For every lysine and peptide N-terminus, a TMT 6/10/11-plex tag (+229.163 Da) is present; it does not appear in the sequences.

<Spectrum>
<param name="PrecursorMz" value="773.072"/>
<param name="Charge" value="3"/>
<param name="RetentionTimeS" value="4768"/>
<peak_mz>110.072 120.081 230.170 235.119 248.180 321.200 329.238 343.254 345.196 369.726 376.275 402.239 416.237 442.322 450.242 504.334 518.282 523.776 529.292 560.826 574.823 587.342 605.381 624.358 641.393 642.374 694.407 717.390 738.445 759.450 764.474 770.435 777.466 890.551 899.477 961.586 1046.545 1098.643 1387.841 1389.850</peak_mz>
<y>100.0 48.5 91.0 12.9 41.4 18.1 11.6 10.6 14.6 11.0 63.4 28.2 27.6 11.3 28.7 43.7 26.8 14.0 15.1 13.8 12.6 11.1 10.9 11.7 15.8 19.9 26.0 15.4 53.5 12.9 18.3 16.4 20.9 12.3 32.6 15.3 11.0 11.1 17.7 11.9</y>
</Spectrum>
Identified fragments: 376.275 is y1 +K, 504.334 is y2 +Q, 641.393 is y3 +H, 321.200 is y3++, 738.445 is y4 +P, 369.726 is y4++, 529.292 is b3 +GNQ, 642.374 is b4 +L, 770.435 is b5 +Q, 899.477 is b6 +E, 1046.545 is b7 +F, 235.119 is PH internal, 110.072 is Imm-H, 120.081 is Imm-F, 230.170 is cleaved tag
Assignment: GNQLQEFAAM[Oxidation]LMPHQK (60%); else GNQLQEFAAMLM[Oxidation]PHQK (40%)
Probably mixed in: VIHDHFGIVEGLM[Oxidation]TTVHAITATQK, 4+, precursor 773.92. Ions: 442.322 is b2, 605.381 is y3, 694.407 is b4, 777.466 is y5, 890.551 is y6, 961.586 is y7, 1098.643 is y8

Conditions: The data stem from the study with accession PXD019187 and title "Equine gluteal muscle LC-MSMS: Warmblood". The sample was sourced from Equus caballus. Sample conditions: strain: Warmblood; material: gluteus medius muscle; mixed groups: myofibrillar myopathy and control horses in one TMT10 set; extract: RIPA buffer protein extract, tryptic peptides. The digestion used trypsin. Acquisition was done on Q Exactive HF.